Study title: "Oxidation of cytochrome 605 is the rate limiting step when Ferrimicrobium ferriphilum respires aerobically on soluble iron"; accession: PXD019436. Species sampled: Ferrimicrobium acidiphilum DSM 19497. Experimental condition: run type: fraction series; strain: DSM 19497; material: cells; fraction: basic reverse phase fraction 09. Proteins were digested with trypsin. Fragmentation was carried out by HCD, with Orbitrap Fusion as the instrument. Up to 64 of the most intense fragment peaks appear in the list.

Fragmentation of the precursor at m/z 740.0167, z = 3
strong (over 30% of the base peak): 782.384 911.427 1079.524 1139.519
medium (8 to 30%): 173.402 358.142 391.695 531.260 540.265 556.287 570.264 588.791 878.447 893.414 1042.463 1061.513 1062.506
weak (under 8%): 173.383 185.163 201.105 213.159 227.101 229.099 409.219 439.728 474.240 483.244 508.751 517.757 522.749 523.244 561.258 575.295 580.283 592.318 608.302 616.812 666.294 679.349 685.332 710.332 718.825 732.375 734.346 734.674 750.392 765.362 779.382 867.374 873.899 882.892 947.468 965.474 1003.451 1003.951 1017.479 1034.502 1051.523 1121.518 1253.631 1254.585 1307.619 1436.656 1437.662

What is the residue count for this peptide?
19 amino acid residues.

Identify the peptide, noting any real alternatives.
- VLNQHSAQSNPMEPEFAYR [99%]

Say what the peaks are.
y3 +AYR 409.219 | y4 +F 556.287 | y5 +E 685.332 | y6 +P 782.384 | y6++ 391.695 | y7 +E 911.427 | y8 +M 1042.463 | y9 +P 1139.519 | y9++ 570.264 | y17++ 1003.451 | b2 +VL 213.159 | b5 +NQH 592.318 | b6 +S 679.349 | b7 +A 750.392 | b8 +Q 878.447 | b8++ 439.728 | b9 +S 965.474 | b9++ 483.244 | b10 +N 1079.524 | b10++ 540.265 | b11++ +P 588.791 | b12 +M 1307.619 | b13 +E 1436.656 | b13++ 718.825 | y6-NH3 765.362 | y7-H2O 893.414 | y9-H2O 1121.518 | y9-H2O++ 561.258 | b5-NH3 575.295 | b7-H2O 732.375 | b9-H2O 947.468 | b9-H2O++ 474.240 | b10-H2O 1061.513 | b10-NH3 1062.506 | b10-H2O++ 531.260 | b11-NH3++ 580.283 | a2 185.163 | a10 1051.523 | prec-NH3+++ 734.346 | internal PM-CO 201.105 | internal EP 227.101 | internal PM 229.099 | internal PME 358.142 | prec-NH3+++ isotope 734.674 | y17++ isotope 1003.951 | b13 isotope 1437.662

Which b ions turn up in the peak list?
b2, b5, b6, b7, b8, b9, b10, b11, b12 and b13.

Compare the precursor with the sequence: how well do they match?
The calculated m/z is 740.0164, so the error is +0.4 ppm.

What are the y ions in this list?
y3, y4, y5, y6, y7, y8, y9 and y17.